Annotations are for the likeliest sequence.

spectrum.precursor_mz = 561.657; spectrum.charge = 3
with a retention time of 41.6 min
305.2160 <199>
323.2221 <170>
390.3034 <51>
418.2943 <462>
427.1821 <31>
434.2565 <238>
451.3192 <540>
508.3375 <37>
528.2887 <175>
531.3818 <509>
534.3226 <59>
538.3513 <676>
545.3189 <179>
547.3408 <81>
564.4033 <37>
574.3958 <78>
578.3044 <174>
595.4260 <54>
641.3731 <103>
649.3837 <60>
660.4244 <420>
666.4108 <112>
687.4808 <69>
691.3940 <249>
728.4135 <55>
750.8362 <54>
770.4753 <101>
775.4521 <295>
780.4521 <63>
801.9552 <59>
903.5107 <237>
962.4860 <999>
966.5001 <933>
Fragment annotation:
451.32 → y1
538.35 → y2
666.41 → y3
780.45 → y4
418.29 → b1
531.38 → b2
660.42 → b3
775.45 → b4
903.51 → b5
649.38 → y3-NH3
390.30 → a1
305.22 → cleaved tag
Suggested sequence: [+304.2071]-IIEDQNQSK[+304.2071]
Reliability: high
Matched intensity: 48%
Protein match: Thyroid receptor-interacting protein 11 (TRIP11, Q15643)
Protein positions: 918-926

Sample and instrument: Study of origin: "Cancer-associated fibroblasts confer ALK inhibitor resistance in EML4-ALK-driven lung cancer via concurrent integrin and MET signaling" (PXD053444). organism=Homo sapiens. The study asks how cancer-associated fibroblasts make EML4-ALK-driven non-small cell lung cancer cells resistant to ALK kinase inhibitors. Cell-type-specific labelling with amino acid precursors (CTAP) was combined with TMTpro 16-plex expression proteomics to compare cancer cells in monoculture and in coculture with fibroblasts, treated with vehicle (DMSO) or an ALK inhibitor, with 4 replicates each. All runs here are high-pH fractions of one multiplexed pool. Recorded for this sample: run type: fraction series; extract: whole proteome (no phospho-enrichment); tmt channels: vehicle (DMSO) or ALK inhibitor (AL1), monoculture or coculture with fibroblasts, 4 replicates each; fraction: 12. Digest: trypsin. Recorded on Q Exactive.